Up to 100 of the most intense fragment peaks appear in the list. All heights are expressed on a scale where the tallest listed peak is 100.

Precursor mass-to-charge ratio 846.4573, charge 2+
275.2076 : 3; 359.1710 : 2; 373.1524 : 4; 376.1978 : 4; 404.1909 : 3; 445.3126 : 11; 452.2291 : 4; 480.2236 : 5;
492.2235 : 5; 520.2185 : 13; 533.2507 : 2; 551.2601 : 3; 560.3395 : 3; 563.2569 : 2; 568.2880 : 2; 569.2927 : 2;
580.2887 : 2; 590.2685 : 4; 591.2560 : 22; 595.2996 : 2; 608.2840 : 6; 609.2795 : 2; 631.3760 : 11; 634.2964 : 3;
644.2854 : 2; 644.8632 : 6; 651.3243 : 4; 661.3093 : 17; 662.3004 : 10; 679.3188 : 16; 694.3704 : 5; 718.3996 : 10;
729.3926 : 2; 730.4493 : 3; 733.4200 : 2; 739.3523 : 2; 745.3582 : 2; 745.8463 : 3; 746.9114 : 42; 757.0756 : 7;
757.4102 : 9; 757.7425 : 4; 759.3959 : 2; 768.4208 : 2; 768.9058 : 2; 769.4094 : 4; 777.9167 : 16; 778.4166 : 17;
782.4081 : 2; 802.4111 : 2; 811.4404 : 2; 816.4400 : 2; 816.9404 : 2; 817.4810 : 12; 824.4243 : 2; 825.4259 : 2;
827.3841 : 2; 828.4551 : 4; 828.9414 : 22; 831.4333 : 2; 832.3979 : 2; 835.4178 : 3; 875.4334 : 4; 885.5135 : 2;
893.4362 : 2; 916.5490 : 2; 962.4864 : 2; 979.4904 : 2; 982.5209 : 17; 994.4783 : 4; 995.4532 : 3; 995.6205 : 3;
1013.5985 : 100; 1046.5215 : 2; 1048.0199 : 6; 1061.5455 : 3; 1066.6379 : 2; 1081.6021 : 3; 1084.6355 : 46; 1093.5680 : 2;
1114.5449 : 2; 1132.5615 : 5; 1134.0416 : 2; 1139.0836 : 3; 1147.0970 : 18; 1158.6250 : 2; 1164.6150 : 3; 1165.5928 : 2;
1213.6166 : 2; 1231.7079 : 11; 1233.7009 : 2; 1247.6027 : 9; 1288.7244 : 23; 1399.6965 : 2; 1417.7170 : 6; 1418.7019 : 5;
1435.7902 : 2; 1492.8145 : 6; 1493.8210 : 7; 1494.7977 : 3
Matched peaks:
ion	m/z
y2	275.2076
a4	376.1978
b4	404.1909
y4	445.3126
y5	560.3395
int PVSVAD	569.2927
a6	580.2887
b6-H2O	590.2685
b6-NH3	591.2560
b6	608.2840
y6	631.3760
y13++	644.8632
a7	651.3243
b7-H2O	661.3093
b7-NH3	662.3004
b7	679.3188
y14++	718.3996
y7	730.4493
y15++	746.9114
y8	817.4810
b9	875.4334
y9	916.5490
y10	1013.5985
b11	1061.5455
y11-H2O	1066.6379
y11	1084.6355
y12	1231.7079
b13	1247.6027
y13	1288.7244
b15-H2O	1399.6965
b15	1417.7170
y14	1435.7902
y15	1492.8145
y15 isotope	1493.8210
Best candidate: AQGFGFAPVSVADAVKK
Match confidence: 99%
PTMs: none | Theoretical neutral mass: 1690.9043 Da | Intensity explained: 60% | Bonds covered: 13 of 16 | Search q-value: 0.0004 | Observed mass: 1690.900 Da

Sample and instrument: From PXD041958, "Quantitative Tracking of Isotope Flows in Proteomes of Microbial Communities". Experimental condition: organism: acid mine drainage microbial community; material: biofilm; time: time point 0; setting: laboratory bioreactor, 40 °C, aerobic. Enzyme: trypsin. How were the spectra acquired? On LTQ Orbitrap Velos, using CID.